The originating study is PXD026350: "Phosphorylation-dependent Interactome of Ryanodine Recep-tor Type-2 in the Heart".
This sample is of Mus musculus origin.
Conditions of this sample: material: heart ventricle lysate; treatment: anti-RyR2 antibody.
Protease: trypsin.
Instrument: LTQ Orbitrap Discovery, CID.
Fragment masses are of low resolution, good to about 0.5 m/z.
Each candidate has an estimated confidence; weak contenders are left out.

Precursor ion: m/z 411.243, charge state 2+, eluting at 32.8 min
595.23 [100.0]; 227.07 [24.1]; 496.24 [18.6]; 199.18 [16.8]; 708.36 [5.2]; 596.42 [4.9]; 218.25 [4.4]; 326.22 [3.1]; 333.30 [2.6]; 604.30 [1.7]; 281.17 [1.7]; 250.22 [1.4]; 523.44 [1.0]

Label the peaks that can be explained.
* 218.25 = y2
* 333.30 = y3
* 496.24 = y4
* 595.23 = y5
* 708.36 = y6
* 227.07 = b2
* 326.22 = b3
* 604.30 = b5
* 199.18 = a2
* 596.42 = y5 13C

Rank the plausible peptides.
LLVYDAK, probability 99%